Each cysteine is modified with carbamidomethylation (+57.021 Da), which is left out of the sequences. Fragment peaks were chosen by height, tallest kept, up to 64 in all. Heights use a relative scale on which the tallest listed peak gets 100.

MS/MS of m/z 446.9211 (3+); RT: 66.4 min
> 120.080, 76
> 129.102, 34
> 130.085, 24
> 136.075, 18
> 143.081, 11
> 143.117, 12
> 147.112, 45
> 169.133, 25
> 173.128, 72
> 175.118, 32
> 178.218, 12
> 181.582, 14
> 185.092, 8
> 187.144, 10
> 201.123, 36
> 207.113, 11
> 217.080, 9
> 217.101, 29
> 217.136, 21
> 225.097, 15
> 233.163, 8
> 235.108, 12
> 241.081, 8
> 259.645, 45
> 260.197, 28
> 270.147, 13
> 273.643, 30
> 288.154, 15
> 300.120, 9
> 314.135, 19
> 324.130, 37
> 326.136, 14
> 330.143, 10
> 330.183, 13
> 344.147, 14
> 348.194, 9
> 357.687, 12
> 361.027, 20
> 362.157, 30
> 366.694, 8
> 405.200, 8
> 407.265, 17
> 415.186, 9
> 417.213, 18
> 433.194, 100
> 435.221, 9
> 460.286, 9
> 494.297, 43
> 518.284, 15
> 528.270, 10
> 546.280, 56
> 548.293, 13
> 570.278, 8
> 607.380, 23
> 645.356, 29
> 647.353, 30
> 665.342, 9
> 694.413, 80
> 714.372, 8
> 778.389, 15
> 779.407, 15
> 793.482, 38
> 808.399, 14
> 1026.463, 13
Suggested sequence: HSHALVSLSFLK
P(correct): 0.99
PTMs: none
Precursor error: -3.1 ppm
Explained intensity: 66%
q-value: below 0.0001
Species: Homo sapiens
Precursor neutral mass: 1337.741 Da
Order not shown by the fragments: H1-S2
Fragment annotation: y1 = 147.112, y2 = 260.197, y3 = 407.265, y4 = 494.297, y5 = 607.380, y6 = 694.413, y7 = 793.482, b2 = 225.097, b3 = 362.157, b3^2+ = 181.582, b4 = 433.194, b4^2+ = 217.101, b5 = 546.280, b5^2+ = 273.643, b7^2+ = 366.694, y1-18 = 129.102, y1-17 = 130.085, b3-18 = 344.147, b4-18 = 415.186, b5-18 = 528.270, b7-18 = 714.372, b7-18^2+ = 357.687, a4 = 405.200, a5 = 518.284, int(SL-28) = 173.128, int(SL) = 201.123, int(SF-28) = 207.113, int(SF) = 235.108, int(SLS-18) = 270.147, int(SLS) = 288.154, int(LSF-18) = 330.183, int(LSF) = 348.194, int(SLSF) = 435.221, F immonium = 120.080

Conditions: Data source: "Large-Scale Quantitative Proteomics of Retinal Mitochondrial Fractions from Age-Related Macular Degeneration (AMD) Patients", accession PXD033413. The sample is from Homo sapiens. The sample: material: retinal pigment epithelium, organelle-enriched fraction; clinical group: early AMD (Minnesota Grading System stage 2). The protease here was trypsin. Acquired on Orbitrap Fusion Lumos.